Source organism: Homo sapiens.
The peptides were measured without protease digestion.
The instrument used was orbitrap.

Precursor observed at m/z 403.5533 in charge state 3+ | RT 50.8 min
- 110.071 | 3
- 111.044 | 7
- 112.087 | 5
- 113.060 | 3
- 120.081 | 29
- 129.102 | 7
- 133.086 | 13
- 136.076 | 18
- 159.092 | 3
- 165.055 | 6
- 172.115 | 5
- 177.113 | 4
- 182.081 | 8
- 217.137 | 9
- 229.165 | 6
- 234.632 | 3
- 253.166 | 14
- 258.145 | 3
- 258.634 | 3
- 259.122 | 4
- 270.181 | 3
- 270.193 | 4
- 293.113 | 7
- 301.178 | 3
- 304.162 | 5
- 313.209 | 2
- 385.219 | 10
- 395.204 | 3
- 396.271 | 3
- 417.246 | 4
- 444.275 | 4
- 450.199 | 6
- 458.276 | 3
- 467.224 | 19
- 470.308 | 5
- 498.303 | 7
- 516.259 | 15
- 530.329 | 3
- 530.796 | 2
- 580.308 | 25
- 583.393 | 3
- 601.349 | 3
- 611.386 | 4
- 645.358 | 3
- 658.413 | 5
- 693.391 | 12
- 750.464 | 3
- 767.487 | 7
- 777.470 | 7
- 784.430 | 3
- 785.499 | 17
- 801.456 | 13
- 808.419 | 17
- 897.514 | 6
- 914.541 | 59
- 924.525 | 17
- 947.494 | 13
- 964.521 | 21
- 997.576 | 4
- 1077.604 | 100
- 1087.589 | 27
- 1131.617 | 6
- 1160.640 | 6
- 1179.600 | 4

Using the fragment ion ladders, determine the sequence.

For precursor m/z 403.5533 and charge 3+: neutral mass 1207.638 Da.

y series, read from the C-terminus, starting from water plus a proton (19.018):
y1 182.081: +163.063 = Y
y3 467.224: +285.143 = possibly E + R, or V + W (order not shown)
y4 580.308: +113.084 = L/I
y5 693.391: +113.083 = L/I
y6 808.419: +115.028 = D
y7 964.521: +156.102 = R
y8 1077.604: +113.083 = L/I
From: last y ion; to: whole peptide (MH+); difference: 131.04 = M

The steps fix MLRDLL<285.143>Y, where a mass stands for residues that they leave open. L stands for leucine or isoleucine, which have the same mass.

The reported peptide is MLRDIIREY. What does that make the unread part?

285.143: RE, 285.144 by calculation
Peptide mass: 1207.638 Da (calculated).

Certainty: very high
Fragment annotation:
y8: 1077.604
y4: 580.308
y7: 964.521
y3: 467.224
imm Y: 136.076
y6: 808.419
b4: 516.259
y7-NH3: 947.494
y5: 693.391
internal LRD: 385.219
a2: 217.137
y1: 182.081
internal LRDI: 498.303
y2-H2O: 293.113
y3-NH3: 450.199
imm R-NH3: 112.087
internal LR: 270.193
b4(2+): 258.634
y8-NH3(2+): 530.796